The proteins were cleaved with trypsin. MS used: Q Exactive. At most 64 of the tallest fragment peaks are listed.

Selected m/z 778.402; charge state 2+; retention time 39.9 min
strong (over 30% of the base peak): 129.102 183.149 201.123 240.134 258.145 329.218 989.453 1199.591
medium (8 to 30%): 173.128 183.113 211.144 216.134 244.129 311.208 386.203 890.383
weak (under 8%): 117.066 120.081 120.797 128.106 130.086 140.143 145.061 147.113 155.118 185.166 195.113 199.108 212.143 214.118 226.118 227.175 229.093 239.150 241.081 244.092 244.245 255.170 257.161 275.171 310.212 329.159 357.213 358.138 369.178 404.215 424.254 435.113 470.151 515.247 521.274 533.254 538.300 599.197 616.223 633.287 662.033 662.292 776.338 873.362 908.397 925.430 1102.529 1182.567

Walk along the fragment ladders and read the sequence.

For the precursor at m/z 778.402 in charge state 2+, the neutral mass is 1554.789 Da.

From the C-terminus, the y series, with water plus one proton (19.018) as its origin:
y1 147.113: +128.095 = K
y2 275.171: +128.058 = Q
y3 404.215: +129.044 = E
y4 533.254: +129.039 = E
y5 662.292: +129.038 = E
y6 776.338: +114.046 = N
y7 890.383: +114.045 = N
y8 989.453: +99.070 = V
y9 1102.529: +113.076 = L/I
y10 1199.591: +97.062 = P
The gap from the last y ion to the whole peptide (MH+) is 356.21, which corresponds to residues not identified by this step

Reading from the N-terminal end, the b series starts at a proton (1.007):
b2 201.123: +200.116 = a gap, perhaps L/I + S, or T + V
b3 258.145: +57.022 = G
b4 357.213: +99.068 = V

Reading, N- to C-terminus: <gap 200.116>GVPLVNNEEEQK (unresolved stretches are given as masses). Mass does not tell L from I, so L stands for either.

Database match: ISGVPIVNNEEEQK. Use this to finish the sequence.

200.116: IS, 200.116 by calculation
The peptide's calculated mass is 1554.789 Da.

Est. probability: 0.99
Annotated peaks: 117.066 int SG-28, 129.102 y1-18, 130.086 y1-17, 145.061 int SG, 147.113 y1, 173.128 a2, 183.113 b2-18, 183.149 int PI-28, 201.123 b2, 211.144 int PI, 214.118 int VN, 226.118 int SGV-18, 229.093 int NN, 240.134 b3-18, 244.092 int NE, 244.129 int SGV, 257.161 y2-18, 258.145 b3, 275.171 y2, 310.212 int VPI, 329.218 a4, 357.213 b4, 358.138 int NNE, 386.203 y3-18, 404.215 y3, 424.254 int PIVN, 515.247 y4-18, 533.254 y4, 538.300 int PIVNN, 662.292 y5, 776.338 y6, 873.362 y7-17, 890.383 y7, 989.453 y8, 1102.529 y9, 1182.567 y10-17, 1199.591 y10